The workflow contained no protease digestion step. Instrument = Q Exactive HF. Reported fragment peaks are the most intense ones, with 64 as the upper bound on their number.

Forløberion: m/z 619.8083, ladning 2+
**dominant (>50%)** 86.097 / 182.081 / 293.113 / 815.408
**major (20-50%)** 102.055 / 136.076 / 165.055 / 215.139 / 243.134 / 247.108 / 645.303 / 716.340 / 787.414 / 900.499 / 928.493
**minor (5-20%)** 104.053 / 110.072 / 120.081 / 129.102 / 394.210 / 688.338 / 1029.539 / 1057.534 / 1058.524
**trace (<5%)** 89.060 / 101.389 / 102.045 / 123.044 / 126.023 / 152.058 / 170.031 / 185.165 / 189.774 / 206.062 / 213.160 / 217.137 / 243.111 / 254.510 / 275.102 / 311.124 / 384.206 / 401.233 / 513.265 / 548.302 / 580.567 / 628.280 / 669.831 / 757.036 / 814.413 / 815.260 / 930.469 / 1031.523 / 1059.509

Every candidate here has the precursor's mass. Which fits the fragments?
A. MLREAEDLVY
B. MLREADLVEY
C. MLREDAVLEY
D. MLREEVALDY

C
Matching the b and y ions to the spectrum gives 3 for A, 6 for B, 8 for C and 3 for D.

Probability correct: 99%
Assigned peaks:
182.081 → y1
311.124 → y2
401.233 → b3
645.303 → b5
716.340 → b6
815.408 → b7
928.493 → b8
1057.534 → b9
293.113 → y2-H2O
384.206 → b3-NH3
628.280 → b5-NH3
217.137 → a2
787.414 → a7
900.499 → a8
1029.539 → a9
185.165 → VL-CO internal
213.160 → VL internal
215.139 → LE-CO internal
243.134 → LE internal
86.097 → immonium L/I
102.055 → immonium E
104.053 → immonium M
136.076 → immonium Y